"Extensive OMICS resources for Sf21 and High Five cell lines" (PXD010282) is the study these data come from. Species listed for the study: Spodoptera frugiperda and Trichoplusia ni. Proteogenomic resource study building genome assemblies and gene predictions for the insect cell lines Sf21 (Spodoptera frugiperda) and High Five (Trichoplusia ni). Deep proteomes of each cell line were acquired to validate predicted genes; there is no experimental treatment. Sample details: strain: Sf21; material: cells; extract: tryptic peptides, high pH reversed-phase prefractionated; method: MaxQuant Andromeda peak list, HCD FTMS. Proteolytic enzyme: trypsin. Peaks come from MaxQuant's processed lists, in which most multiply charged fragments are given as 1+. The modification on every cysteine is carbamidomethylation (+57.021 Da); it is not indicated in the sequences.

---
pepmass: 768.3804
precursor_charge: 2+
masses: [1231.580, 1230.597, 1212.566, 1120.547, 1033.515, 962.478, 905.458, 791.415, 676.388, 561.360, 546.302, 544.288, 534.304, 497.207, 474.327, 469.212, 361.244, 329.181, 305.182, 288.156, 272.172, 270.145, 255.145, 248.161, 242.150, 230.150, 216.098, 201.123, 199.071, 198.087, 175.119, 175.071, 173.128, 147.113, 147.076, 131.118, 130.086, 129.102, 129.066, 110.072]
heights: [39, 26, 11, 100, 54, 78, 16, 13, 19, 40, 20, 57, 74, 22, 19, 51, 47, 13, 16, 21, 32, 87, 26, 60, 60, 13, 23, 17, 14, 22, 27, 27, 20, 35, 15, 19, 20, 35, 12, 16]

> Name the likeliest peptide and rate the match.
SSIQSAGNDDSLLTK, 0.99

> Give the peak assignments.
y11+	1120.547
b3-H2O+	270.145
y9+	962.478
y2+	248.161
int(IQ)	242.150
y10+	1033.515
y3+	361.244
y5+	561.360
y12-NH3+	1231.580
y1+	147.113
y1-H2O+	129.102
b2+	175.071
y12-H2O+	1230.597
int(QS)	216.098
int(QS-H2O)	198.087
b3+	288.156
int(SI-CO)	173.128
y1-NH3+	130.086
y6+	676.388
y4+	474.327
int(SI)	201.123
y8+	905.458
a2+	147.076
int(SIQ)	329.181
y7+	791.415
y2-H2O+	230.150
int(AG)	129.066

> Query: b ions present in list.
b2 and b3.

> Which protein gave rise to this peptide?
SFRICE_017041 (SFRICE_017041, A0A2H1WSC4, Spodoptera frugiperda), residues 388 to 402; it is shared, with other genes numbering 1.

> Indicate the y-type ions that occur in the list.
y1, y2, y3, y4, y5, y6, y7, y8, y9, y10 and y11.